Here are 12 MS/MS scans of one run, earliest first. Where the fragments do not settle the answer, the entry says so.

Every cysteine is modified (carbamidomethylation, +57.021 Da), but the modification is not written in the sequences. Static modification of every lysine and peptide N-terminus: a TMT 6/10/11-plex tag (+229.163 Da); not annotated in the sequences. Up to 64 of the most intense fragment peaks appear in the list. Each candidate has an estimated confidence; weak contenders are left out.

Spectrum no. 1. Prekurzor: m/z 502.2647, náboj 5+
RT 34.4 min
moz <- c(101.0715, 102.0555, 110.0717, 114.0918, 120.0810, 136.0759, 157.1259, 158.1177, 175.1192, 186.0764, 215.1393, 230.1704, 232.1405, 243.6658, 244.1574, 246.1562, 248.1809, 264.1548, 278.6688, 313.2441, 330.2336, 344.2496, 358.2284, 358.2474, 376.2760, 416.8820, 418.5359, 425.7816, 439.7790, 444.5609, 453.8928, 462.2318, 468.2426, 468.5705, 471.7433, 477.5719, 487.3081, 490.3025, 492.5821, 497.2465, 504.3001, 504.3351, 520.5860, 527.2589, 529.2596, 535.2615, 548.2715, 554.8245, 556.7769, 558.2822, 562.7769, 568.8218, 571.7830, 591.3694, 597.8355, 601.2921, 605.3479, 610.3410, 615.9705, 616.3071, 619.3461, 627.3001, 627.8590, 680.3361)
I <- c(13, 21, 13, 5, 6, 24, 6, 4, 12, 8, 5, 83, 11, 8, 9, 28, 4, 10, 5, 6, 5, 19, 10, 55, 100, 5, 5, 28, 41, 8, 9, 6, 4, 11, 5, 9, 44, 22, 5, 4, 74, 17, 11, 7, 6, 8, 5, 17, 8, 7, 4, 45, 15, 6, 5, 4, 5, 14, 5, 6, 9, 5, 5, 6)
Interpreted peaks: 101.0715 [imm Q] | 102.0555 [imm E] | 136.0759 [imm Y] | 230.1704 [whole tag] | 244.1574 [y2-17(2+)] | 330.2336 [a1] | 358.2284 [b1] | 358.2474 [b2(2+)] | 376.2760 [y1] | 439.7790 [b3(2+)] | 471.7433 [y6(2+)] | 487.3081 [y2-17] | 504.3001 [b4(2+)] | 504.3351 [y2] | 527.2589 [y7-18(2+)] | 562.7769 [y8-18(2+)] | 568.8218 [b5(2+)] | 571.7830 [y8(2+)] | 591.3694 [y3] | 610.3410 [b6-18(2+)] | 619.3461 [b6(2+)] | 627.3001 [y9-17(2+)]
Proposed peptides:
* QKYEETQAELEASQK plus a calcium ion in place of two protons (+37.947 Da), site not determined	0.90
Taxon: Mus musculus

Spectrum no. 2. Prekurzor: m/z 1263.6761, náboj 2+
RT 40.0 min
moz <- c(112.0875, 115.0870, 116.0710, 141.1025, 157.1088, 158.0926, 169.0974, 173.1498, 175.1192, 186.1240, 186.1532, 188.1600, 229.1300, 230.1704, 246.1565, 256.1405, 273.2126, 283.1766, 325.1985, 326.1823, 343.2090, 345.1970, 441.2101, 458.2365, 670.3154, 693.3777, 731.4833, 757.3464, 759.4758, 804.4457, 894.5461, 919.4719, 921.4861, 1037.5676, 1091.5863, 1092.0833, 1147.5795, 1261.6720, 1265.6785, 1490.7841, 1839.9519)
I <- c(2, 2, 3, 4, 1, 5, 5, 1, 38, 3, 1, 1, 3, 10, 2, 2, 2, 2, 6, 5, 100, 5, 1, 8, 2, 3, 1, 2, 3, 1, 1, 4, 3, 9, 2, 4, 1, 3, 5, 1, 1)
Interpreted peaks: 112.0875 [imm R-17] | 141.1025 [PA-28 internal] | 157.1088 [y1-18] | 158.0926 [y1-17] | 169.0974 [PA internal] | 175.1192 [y1] | 229.1300 [y2-17] | 230.1704 [whole tag] | 246.1565 [y2] | 325.1985 [y3-18] | 326.1823 [y3-17] | 343.2090 [y3] | 345.1970 [b1] | 441.2101 [y4-17] | 458.2365 [y4] | 670.3154 [y6] | 693.3777 [GKYD internal] | 731.4833 [a3] | 757.3464 [y7] | 759.4758 [b3] | 1037.5676 [b5] | 1091.5863 [y15(2+)] | 1092.0833 [y15(2+) isotope] | 1261.6720 [y9] | 1265.6785 [b7]
Proposed peptides:
* N(+0.98)GKYDLDFKSPDDPAR	0.99
Error: +0.2 ppm
Bonds covered: 10 of 15
Taxon: Mus musculus

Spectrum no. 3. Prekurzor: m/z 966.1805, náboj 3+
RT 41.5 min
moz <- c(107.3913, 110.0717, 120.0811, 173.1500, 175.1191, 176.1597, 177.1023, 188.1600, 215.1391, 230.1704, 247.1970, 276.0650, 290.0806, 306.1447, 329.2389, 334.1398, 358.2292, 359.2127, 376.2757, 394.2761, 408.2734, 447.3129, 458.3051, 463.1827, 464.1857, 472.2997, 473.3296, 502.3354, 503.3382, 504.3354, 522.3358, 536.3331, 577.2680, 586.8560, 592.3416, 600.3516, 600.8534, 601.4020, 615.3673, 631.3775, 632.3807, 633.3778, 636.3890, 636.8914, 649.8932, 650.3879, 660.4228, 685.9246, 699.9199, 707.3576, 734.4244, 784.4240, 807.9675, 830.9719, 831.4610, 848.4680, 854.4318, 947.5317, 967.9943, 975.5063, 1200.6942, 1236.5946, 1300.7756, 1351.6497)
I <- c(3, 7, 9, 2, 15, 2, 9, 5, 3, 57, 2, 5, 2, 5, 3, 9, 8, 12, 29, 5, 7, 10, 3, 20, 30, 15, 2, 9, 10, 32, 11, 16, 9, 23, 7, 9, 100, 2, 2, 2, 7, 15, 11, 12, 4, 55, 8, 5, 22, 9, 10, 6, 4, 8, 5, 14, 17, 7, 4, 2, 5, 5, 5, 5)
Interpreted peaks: 120.0811 [imm F] | 230.1704 [whole tag] | 276.0650 [N(+0.98)C internal] | 290.0806 [CE internal] | 329.2389 [b1] | 376.2757 [y1] | 408.2734 [b3(2+)] | 447.3129 [y2] | 472.2997 [b4(2+)] | 504.3354 [y3] | 536.3331 [b5(2+)] | 592.3416 [b6-17(2+)] | 600.8534 [b6(2+)] | 615.3673 [y4-18] | 633.3778 [y4] | 650.3879 [b7(2+)] | 699.9199 [b8(2+)] | 734.4244 [y5] | 830.9719 [b10(2+)] | 848.4680 [y6] | 947.5317 [y7] | 975.5063 [b12(2+)] | 1200.6942 [b6]
Proposed peptides:
* VKEQQEVVFN(+0.98)CEVNTEGAK	0.99
Error: -2.1 ppm
Bonds covered: 15 of 18
Taxon: Mus musculus

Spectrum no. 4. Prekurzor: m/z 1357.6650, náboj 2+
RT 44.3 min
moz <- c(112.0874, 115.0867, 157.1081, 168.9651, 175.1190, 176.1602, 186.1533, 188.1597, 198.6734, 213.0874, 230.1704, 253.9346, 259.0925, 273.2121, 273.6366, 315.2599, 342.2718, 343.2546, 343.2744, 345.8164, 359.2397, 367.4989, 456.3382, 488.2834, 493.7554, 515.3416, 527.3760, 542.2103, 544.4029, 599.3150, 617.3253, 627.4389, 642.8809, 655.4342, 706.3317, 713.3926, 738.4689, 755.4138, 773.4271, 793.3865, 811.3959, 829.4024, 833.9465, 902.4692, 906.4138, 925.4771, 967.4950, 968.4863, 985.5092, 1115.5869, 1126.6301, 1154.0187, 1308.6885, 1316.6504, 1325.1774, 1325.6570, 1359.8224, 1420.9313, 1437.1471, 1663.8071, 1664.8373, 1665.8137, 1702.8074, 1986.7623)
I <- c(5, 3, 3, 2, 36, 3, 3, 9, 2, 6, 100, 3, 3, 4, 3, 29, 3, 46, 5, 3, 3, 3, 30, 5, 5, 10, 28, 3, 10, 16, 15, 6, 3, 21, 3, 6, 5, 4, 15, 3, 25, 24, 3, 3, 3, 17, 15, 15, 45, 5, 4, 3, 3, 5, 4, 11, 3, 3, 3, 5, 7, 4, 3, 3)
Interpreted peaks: 112.0874 [imm R-17] | 157.1081 [y1-18] | 175.1190 [y1] | 213.0874 [DP internal] | 230.1704 [whole tag] | 259.0925 [EE internal] | 315.2599 [a1] | 343.2546 [b1] | 456.3382 [b2] | 515.3416 [y4] | 527.3760 [b3] | 542.2103 [PDEEA internal] | 627.4389 [a4] | 655.4342 [b4] | 755.4138 [y6-18] | 773.4271 [y6] | 967.4950 [y8-18] | 968.4863 [y8-17] | 985.5092 [y8]
Proposed peptides:
* ILAQMTGTEYM(+15.99)QDPDEEALRR selected as M+2	0.55
* ILAQM(+15.99)TGTEYMQDPDEEALRR selected as M+2	0.30
Positional isomers that this scan does not fully resolve.
Taxon: Mus musculus

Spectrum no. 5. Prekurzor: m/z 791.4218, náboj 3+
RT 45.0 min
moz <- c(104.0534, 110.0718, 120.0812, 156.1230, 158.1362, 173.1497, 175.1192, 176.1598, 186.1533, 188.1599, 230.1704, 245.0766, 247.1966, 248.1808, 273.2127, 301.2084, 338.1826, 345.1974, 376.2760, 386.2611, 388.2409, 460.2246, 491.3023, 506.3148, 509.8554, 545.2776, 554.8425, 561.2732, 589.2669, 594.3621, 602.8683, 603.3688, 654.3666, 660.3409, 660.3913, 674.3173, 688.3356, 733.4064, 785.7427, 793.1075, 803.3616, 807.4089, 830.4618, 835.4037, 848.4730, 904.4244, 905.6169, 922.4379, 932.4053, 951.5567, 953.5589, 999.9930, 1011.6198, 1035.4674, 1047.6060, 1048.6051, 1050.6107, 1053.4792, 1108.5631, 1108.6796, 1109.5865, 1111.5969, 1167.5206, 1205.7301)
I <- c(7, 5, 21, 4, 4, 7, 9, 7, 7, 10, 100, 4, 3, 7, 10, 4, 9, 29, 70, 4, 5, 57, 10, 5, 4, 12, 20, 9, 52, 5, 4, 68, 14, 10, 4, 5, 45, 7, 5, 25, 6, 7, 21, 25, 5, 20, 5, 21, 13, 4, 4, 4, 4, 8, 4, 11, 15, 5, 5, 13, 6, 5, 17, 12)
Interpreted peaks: 104.0534 [imm M] | 120.0812 [imm F] | 230.1704 [whole tag] | 245.0766 [DQ(+0.98) internal] | 345.1974 [b1] | 376.2760 [y1] | 460.2246 [b2] | 491.3023 [y2] | 506.3148 [y4(2+)] | 554.8425 [y5(2+)] | 561.2732 [a3] | 589.2669 [b3] | 594.3621 [y6-18(2+)] | 603.3688 [y6(2+)] | 654.3666 [y3] | 660.3409 [a4] | 660.3913 [y7(2+)] | 688.3356 [b4] | 733.4064 [PKYD internal] | 785.7427 [precursor-17(3+)] | 807.4089 [a5] | 830.4618 [PPKYD internal] | 835.4037 [b5] | 904.4244 [b6-18] | 922.4379 [b6] | 1011.6198 [y4] | 1035.4674 [b7-18] | 1053.4792 [b7] | 1108.6796 [y5] | 1167.5206 [b8] | 1205.7301 [y6]
Proposed peptides:
* DDQ(+0.98)VFSMNPPKYDK	0.99
Error: +4.1 ppm
Bonds covered: 13 of 13
Taxon: Mus musculus

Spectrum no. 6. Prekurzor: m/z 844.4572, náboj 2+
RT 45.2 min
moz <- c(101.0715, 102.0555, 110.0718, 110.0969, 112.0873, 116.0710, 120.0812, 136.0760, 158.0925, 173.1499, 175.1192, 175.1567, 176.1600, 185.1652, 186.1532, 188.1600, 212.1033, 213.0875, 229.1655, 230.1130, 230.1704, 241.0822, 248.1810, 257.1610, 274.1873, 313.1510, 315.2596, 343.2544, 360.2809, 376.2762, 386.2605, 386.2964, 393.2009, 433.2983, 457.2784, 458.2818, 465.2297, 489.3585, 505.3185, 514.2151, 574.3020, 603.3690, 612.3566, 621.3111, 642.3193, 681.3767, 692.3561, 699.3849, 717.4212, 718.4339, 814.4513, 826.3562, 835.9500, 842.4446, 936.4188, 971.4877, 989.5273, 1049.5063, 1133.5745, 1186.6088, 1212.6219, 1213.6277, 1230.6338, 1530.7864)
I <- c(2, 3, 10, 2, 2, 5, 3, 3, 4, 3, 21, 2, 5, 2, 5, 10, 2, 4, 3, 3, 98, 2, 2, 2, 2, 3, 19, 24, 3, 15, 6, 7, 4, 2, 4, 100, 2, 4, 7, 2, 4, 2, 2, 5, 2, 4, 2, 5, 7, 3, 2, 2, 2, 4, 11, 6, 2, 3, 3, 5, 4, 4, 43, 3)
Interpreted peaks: 101.0715 [imm Q] | 102.0555 [imm E] | 112.0873 [imm R-17] | 158.0925 [y1-17] | 175.1192 [y1] | 212.1033 [TQ-18 internal] | 213.0875 [DP internal] | 230.1130 [TQ internal] | 230.1704 [whole tag] | 257.1610 [y2-17] | 274.1873 [y2] | 315.2596 [a1] | 343.2544 [b1] | 458.2818 [b2] | 514.2151 [PGSE(+14.02)E internal] | 612.3566 [b4] | 681.3767 [b5-18] | 699.3849 [b5] | 717.4212 [y6] | 814.4513 [a6] | 835.9500 [precursor-17(2+)] | 842.4446 [b6] | 971.4877 [b7] | 989.5273 [y8] | 1133.5745 [y10] | 1212.6219 [y11-18] | 1213.6277 [y11-18 isotope] | 1230.6338 [y11]
Proposed peptides:
* LDPGSE(+14.02)ETQTLVR	0.85
Error: +0.4 ppm
Bonds covered: 9 of 12
Taxon: Mus musculus

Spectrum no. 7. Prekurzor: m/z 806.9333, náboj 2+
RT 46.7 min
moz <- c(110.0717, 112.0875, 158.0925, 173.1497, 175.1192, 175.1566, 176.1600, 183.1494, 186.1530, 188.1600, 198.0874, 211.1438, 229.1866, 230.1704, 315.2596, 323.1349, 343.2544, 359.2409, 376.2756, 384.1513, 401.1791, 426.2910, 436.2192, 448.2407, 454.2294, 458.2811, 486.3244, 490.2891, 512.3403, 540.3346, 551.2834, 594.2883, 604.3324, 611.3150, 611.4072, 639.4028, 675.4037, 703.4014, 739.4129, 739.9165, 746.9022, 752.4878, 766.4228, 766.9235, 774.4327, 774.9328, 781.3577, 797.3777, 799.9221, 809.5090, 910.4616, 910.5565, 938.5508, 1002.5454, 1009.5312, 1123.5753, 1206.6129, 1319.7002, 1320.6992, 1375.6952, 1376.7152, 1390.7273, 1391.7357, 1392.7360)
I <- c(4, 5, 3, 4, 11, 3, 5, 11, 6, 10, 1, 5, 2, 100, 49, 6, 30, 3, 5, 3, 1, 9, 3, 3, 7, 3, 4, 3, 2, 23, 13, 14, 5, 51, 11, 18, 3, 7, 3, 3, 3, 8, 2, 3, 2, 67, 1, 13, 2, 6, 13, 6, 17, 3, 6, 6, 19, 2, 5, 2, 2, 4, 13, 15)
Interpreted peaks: 112.0875 [imm R-17] | 158.0925 [y1-17] | 175.1192 [y1] | 230.1704 [whole tag] | 315.2596 [a1] | 343.2544 [b1] | 384.1513 [y3-17] | 401.1791 [y3] | 426.2910 [b2-64] | 490.2891 [b2] | 540.3346 [b3-64] | 594.2883 [y5-17] | 604.3324 [b3] | 611.3150 [y5] | 639.4028 [b4-64] | 675.4037 [a4] | 703.4014 [b4] | 752.4878 [b5-64] | 774.9328 [precursor-64(2+)] | 797.3777 [y7] | 809.5090 [b6-64] | 910.4616 [y8] | 938.5508 [b7-64] | 1002.5454 [b7] | 1009.5312 [y9] | 1123.5753 [y10] | 1206.6129 [y11-64]
Proposed peptides:
* IM(+15.99)NVIGEPID(-18.01)ER	0.80
* IM(+15.99)NVIGEPIDE(-18.01)R	0.10
Positional isomers that this scan does not fully resolve.
Taxon: Mus musculus

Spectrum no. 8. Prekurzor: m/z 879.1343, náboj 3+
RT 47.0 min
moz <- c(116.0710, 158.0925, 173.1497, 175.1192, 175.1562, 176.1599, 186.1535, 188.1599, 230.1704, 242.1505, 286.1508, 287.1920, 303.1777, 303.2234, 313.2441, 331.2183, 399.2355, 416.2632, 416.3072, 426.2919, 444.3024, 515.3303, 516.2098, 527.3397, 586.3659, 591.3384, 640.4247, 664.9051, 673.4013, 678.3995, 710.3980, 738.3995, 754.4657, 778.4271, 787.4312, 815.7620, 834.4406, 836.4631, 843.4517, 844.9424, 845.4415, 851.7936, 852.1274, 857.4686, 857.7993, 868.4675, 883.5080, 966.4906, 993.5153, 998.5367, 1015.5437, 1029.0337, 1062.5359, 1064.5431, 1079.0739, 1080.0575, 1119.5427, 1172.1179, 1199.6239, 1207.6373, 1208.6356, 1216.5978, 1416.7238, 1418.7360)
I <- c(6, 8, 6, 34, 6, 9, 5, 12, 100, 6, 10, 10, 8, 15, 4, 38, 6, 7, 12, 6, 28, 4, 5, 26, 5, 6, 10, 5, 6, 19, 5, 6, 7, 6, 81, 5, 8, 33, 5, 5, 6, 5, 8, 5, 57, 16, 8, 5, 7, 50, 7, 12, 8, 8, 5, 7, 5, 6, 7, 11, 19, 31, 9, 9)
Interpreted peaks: 158.0925 [y1-17] | 175.1192 [y1] | 230.1704 [whole tag] | 242.1505 [LQ internal] | 286.1508 [y2-17] | 303.1777 [y2] | 303.2234 [a1] | 331.2183 [b1] | 399.2355 [y3-17] | 416.2632 [y3] | 416.3072 [a2] | 426.2919 [b2-18] | 444.3024 [b2] | 515.3303 [y4] | 527.3397 [b3-64] | 586.3659 [y5] | 591.3384 [b3] | 640.4247 [b4-64] | 673.4013 [y6] | 710.3980 [b8(2+)] | 754.4657 [b5-64] | 778.4271 [y12-18(2+)] | 787.4312 [y12(2+)] | 834.4406 [b11-17(2+)] | 836.4631 [y7] | 844.9424 [y13(2+)] | 845.4415 [y13(2+) isotope] | 857.7993 [precursor-64(3+)] | 883.5080 [b6-64] | 966.4906 [y15(2+)] | 998.5367 [b7-64] | 1062.5359 [b7] | 1119.5427 [y10] | 1216.5978 [y11]
Proposed peptides:
* TLM(+15.99)LNEDKPAD(-18.01)DYSAVLQR	0.45
* TLM(+15.99)LNEDKPADD(-18.01)YSAVLQR	0.45
Positional isomers that this scan does not fully resolve.
Taxon: Mus musculus

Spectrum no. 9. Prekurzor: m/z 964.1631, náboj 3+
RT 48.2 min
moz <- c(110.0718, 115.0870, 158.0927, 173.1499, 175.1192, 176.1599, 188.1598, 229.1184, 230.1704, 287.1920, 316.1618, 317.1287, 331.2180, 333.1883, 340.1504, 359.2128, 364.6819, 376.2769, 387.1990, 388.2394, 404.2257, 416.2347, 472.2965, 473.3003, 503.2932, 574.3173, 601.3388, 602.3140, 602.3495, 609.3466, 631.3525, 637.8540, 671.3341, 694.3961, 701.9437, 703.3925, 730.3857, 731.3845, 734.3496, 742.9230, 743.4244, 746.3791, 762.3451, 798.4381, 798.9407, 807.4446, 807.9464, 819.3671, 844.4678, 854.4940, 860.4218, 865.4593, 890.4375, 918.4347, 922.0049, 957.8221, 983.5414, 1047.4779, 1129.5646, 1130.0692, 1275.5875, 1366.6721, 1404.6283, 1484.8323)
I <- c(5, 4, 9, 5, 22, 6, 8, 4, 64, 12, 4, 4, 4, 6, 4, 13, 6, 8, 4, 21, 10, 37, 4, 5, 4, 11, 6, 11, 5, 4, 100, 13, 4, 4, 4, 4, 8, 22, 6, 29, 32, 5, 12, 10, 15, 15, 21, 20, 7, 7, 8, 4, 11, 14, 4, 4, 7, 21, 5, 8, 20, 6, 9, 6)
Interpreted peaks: 158.0927 [y1-17] | 175.1192 [y1] | 229.1184 [VE internal] | 230.1704 [whole tag] | 287.1920 [b1] | 316.1618 [y3-17] | 317.1287 [CGV internal] | 333.1883 [y3] | 387.1990 [y4-17] | 388.2394 [a2] | 404.2257 [y4] | 416.2347 [b2] | 503.2932 [y5] | 574.3173 [a3] | 602.3140 [b3] | 609.3466 [y10(2+)] | 631.3525 [y7] | 637.8540 [y11(2+)] | 694.3961 [y12(2+)] | 734.3496 [a4] | 742.9230 [y13(2+)] | 743.4244 [y13(2+) isotope] | 746.3791 [y8] | 762.3451 [b4] | 798.4381 [y14-18(2+)] | 798.9407 [y14-18(2+) isotope] | 807.4446 [y14(2+)] | 807.9464 [y14(2+) isotope] | 819.3671 [b5] | 854.4940 [PLGKND internal] | 860.4218 [y9] | 890.4375 [a6] | 918.4347 [b6] | 957.8221 [precursor-17(3+)] | 1047.4779 [b7] | 1129.5646 [b16(2+)] | 1130.0692 [b16(2+) isotope] | 1275.5875 [b9] | 1404.6283 [b10] | 1484.8323 [y13]
Proposed peptides:
* GEWCGVELDEPLGKNDGAVAGTR selected as M+2	0.99
Bonds covered: 19 of 22

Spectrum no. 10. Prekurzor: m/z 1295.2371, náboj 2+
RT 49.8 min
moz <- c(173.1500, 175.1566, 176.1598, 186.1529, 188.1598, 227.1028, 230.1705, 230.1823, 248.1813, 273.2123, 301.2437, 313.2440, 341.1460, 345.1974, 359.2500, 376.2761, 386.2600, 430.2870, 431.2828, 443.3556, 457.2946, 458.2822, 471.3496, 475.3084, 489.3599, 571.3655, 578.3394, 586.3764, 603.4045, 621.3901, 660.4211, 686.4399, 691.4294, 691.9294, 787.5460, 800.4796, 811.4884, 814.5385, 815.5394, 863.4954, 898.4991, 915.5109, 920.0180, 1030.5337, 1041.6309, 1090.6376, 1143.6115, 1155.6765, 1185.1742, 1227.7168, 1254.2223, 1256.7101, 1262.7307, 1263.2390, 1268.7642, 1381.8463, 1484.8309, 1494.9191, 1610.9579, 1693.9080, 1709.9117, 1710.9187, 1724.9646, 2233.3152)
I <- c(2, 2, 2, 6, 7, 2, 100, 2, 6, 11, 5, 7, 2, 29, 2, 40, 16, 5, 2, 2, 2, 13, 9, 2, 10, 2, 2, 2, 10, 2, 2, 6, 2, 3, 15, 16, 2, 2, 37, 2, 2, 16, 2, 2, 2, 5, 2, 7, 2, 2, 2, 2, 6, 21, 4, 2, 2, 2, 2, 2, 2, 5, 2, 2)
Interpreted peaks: 230.1705 [whole tag] | 341.1460 [PEN internal] | 345.1974 [b1] | 359.2500 [y1-17] | 376.2761 [y1] | 430.2870 [a2] | 458.2822 [b2] | 471.3496 [y2-18] | 489.3599 [y2] | 586.3764 [y3-17] | 603.4045 [y3] | 686.4399 [y4-64] | 691.4294 [b8(2+)] | 691.9294 [b8(2+) isotope] | 787.5460 [a3] | 800.4796 [y5-64] | 815.5394 [b3] | 915.5109 [y6-64] | 920.0180 [b12(2+)] | 1030.5337 [y7-64] | 1041.6309 [b5] | 1155.6765 [b6] | 1256.7101 [y9-64] | 1262.7307 [precursor-64(2+)] | 1263.2390 [precursor-64(2+) isotope] | 1268.7642 [b7] | 1381.8463 [b8] | 1494.9191 [b9]
Proposed peptides:
* DLKPENILLDDNM(+15.99)NIK selected as M+1	0.99
Bonds covered: 12 of 15
Taxon: Mus musculus

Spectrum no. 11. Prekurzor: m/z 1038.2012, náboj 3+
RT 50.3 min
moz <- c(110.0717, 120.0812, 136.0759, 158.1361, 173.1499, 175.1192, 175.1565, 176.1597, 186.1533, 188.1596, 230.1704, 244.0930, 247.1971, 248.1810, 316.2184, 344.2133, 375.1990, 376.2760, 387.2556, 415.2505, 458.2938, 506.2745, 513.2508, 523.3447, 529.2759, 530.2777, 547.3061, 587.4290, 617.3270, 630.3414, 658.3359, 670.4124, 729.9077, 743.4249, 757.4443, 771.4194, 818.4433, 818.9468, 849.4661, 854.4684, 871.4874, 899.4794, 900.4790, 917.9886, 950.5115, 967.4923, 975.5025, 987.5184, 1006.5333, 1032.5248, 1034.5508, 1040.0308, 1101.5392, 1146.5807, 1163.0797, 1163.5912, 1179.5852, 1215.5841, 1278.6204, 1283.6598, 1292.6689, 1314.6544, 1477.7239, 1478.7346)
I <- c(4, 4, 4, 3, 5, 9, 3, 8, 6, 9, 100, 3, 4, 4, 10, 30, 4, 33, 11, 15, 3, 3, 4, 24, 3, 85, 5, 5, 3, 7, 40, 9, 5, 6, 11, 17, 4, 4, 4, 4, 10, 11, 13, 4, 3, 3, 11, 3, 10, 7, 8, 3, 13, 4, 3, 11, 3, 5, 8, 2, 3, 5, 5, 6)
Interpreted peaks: 120.0812 [imm F] | 136.0759 [imm Y] | 230.1704 [whole tag] | 244.0930 [N(+0.98)Q internal] | 316.2184 [a1] | 344.2133 [b1] | 376.2760 [y1] | 387.2556 [a2] | 415.2505 [b2] | 513.2508 [b3-17] | 523.3447 [y2] | 530.2777 [b3] | 630.3414 [a4] | 658.3359 [b4] | 670.4124 [y3] | 743.4249 [a5] | 757.4443 [y4] | 771.4194 [b5] | 818.4433 [y9(2+)] | 818.9468 [y9(2+) isotope] | 854.4684 [y5-17] | 871.4874 [y5] | 899.4794 [b6] | 900.4790 [b6 isotope] | 917.9886 [b12(2+)] | 975.5025 [b13(2+)] | 1006.5333 [y12(2+)] | 1032.5248 [precursor-17(3+)] | 1034.5508 [y6] | 1040.0308 [b14(2+)] | 1101.5392 [b8] | 1163.0797 [y15-17(2+)] | 1163.5912 [y7] | 1215.5841 [b9] | 1278.6204 [y8] | 1314.6544 [b10] | 1477.7239 [b11] | 1478.7346 [b11 isotope]
Proposed peptides:
* NAN(+0.98)QIQSDNVYKDEYNSFFK	0.99
Error: +1.9 ppm
Bonds covered: 18 of 19
Taxon: Mus musculus

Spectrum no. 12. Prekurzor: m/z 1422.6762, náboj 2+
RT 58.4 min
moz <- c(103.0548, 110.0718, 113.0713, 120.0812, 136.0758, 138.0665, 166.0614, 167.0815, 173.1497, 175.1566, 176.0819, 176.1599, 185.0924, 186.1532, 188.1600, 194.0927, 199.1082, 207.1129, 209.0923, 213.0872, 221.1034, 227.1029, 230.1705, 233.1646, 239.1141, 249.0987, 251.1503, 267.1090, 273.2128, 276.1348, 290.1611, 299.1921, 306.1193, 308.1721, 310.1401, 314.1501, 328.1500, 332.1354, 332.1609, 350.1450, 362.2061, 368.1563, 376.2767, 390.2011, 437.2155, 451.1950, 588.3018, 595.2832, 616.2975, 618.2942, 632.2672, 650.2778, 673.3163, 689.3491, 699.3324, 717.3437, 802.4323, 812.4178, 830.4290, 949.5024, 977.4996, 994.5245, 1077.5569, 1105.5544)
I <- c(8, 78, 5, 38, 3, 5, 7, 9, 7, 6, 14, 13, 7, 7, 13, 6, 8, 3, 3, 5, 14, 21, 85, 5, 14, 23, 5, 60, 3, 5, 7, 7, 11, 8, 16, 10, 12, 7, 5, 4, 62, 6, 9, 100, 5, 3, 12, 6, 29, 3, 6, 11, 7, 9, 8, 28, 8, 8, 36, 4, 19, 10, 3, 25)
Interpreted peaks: 110.0718 [imm H] | 120.0812 [imm F] | 136.0758 [imm Y] | 167.0815 [PS-18 internal] | 185.0924 [PS internal] | 199.1082 [PE-28 internal] | 209.0923 [PE-18 internal] | 227.1029 [PE internal] | 230.1705 [whole tag] | 239.1141 [HE-28 internal] | 249.0987 [HE-18 internal] | 251.1503 [IH internal] | 267.1090 [HE internal] | 276.1348 [FQ internal] | 308.1721 [GIH internal] | 310.1401 [PET-18 internal] | 314.1501 [PSF-18 internal] | 328.1500 [PET internal] | 332.1609 [PSF internal] | 350.1450 [HET-18 internal] | 362.2061 [a1] | 368.1563 [HET internal] | 390.2011 [b1] | 437.2155 [GIHE internal] | 588.3018 [a3] | 616.2975 [b3] | 632.2672 [y5-18] | 650.2778 [y5] | 689.3491 [a4] | 699.3324 [b4-18] | 717.3437 [b4] | 802.4323 [a5] | 812.4178 [b5-18] | 830.4290 [b5] | 949.5024 [a6] | 977.4996 [b6] | 1077.5569 [a7] | 1105.5544 [b7]
Proposed peptides:
* CPETLFQPSFIGMESAGIHETTY	0.85
Error: +1.0 ppm
Bonds covered: 7 of 22
Cleavage: one end was not made by the enzyme

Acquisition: The sample under study is from Mus musculus. Experimental condition: strain: C57BL/6 background; material: tibialis anterior muscle; health: mixed: healthy and Duchenne muscular dystrophy models; time: 16 weeks of age; multiplexed genotypes: wild type, mdx, mdx52 (3 mice each); fraction: IEF fraction 30. Proteins were digested with trypsin. The spectra come from Q Exactive, and fragmentation was by HCD.